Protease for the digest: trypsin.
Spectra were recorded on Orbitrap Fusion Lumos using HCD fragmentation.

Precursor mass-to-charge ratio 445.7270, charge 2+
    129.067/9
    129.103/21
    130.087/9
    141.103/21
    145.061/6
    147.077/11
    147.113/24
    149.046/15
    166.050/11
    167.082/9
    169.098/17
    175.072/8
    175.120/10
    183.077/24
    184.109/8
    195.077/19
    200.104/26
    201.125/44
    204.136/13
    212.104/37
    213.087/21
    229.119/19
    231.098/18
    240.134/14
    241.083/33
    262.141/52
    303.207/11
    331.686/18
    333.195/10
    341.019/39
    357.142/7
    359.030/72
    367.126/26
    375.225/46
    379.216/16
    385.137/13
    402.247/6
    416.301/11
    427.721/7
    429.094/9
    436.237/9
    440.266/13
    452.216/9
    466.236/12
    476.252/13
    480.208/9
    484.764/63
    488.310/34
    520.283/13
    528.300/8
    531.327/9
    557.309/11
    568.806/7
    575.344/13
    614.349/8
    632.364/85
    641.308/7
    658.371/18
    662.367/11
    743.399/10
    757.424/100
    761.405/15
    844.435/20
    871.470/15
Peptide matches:
* EEGSLLDK | 0.99
PTMs: none; Bonds covered: 7 of 7; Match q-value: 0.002; Order not shown by the fragments: none
Annotation: {"y1+": 147.113, "y2+": 262.141, "y3+": 375.225, "y4+": 488.310, "y5+": 575.344, "y6+": 632.364, "y7+": 761.405, "y1-H2O+": 129.103, "y1-NH3+": 130.087, "y6-H2O+": 614.349, "y7-H2O+": 743.399, "b2-H2O+": 241.083, "b4-H2O+": 385.137, "a2+": 231.098}